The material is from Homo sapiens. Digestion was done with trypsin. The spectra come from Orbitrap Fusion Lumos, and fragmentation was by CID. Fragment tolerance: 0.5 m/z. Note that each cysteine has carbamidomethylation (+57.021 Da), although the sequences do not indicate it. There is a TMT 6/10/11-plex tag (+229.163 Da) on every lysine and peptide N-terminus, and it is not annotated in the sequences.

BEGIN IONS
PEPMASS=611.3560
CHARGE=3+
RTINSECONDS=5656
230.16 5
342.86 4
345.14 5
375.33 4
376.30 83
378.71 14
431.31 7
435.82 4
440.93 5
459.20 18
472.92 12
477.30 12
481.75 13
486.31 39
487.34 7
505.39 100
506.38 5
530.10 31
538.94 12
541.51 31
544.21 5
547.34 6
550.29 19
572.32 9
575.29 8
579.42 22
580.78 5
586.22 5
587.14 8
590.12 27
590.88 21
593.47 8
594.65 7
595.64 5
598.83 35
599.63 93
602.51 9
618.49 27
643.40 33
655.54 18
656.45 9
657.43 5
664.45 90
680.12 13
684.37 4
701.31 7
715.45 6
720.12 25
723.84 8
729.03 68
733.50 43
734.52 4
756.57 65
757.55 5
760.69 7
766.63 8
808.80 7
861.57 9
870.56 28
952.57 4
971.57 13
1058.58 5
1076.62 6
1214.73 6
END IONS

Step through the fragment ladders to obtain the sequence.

With m/z 611.3560 and charge 3+, the precursor has a neutral mass of 1831.046 Da.

y-ion series, C-terminus onward, starting at 19.018 (water plus a proton):
y1 376.30: +357.28 = K(+229.16)
y2 505.39: +129.09 = E
y3 618.49: +113.10 = L/I
y4 733.50: +115.01 = D
y5 861.57: +128.07 = Q
y7 1076.62: +215.05 = tentatively N + T, or Q + S, order unknown
Last y ion to MH+: 755.43 = a gap of unknown composition

b-ion ladder, read starting at the N-terminus, from a single proton (1.007):
b? 643.40: +642.39 = a gap of unknown composition
b? 756.57: +113.17 = L/I
b? 870.56: +113.99 = N
b? 971.57: +101.01 = T
b? 1214.73: +243.16 = tentatively D + Q, or E + N, or G + W, or R + S, order unknown
The whole peptide (MH+ - H2O) lies 599.31 above the last b ion, matching a gap of unknown composition

The steps fix [642.39]LNTQDLEK, where a mass stands for residues that they leave open. Leu and Ile weigh the same, so both are written L.

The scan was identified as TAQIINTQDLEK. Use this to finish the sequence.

(+229.16)-TAQI weighs 642.390, for the gap of 642.39.
Whole peptide: calculated 1831.046 Da, measured 1831.046.

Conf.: 98%
Assigned peaks:
y2 505.39
b10++ 664.45
y1 376.30
b11++ 729.03
b5 756.57
y4 733.50
b7++ 486.31
b9-H2O++ 598.83
b4 643.40
b8-H2O++ 541.51
b6 870.56
y3 618.49
b11-H2O++ 720.12
b8++ 550.29
b10-H2O++ 655.54
y6++ 481.75
b7 971.57
b7-H2O++ 477.30
y6-H2O++ 472.92
y7++ 538.94
y5 861.57
y5++ 431.31
y4-H2O 715.45
b9 1214.73
y7 1076.62
y7-H2O 1058.58
b5 M+1 757.55
y2 M+1 506.38
b6++ 435.82
y4 M+1 734.52